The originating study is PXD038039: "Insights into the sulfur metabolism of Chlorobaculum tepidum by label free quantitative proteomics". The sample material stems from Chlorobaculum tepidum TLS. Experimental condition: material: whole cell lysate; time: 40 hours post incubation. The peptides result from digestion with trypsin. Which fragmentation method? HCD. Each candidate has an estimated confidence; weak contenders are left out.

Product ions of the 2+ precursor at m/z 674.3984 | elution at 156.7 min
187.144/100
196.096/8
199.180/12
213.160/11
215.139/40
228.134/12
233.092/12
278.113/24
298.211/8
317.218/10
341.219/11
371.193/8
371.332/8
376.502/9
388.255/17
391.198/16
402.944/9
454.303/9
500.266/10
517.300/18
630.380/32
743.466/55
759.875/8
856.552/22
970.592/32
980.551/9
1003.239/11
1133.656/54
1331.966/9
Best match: TLYNIIIEAGIK (very high, 99%)
Modifications: none
Elemental formula: C63H106N14O18
Calculated monoisotopic mass: 1346.7810 Da
Precursor error: +1.0 ppm
Explained intensity: 81%
Bonds covered: 8 of 11
Source protein: Glycine--tRNA ligase (glyQS, Q8KAB1)
Observed mass: 1346.782 Da
Identified fragments:
187.144	a2
215.139	b2
228.134	int NI
278.113	int YN
317.218	y3
341.219	int NII
371.193	int IEAG
388.255	y4
391.198	int LYN
454.303	int NIII
500.266	y5-17
517.300	y5
630.380	y6
743.466	y7
856.552	y8
970.592	y9
1133.656	y10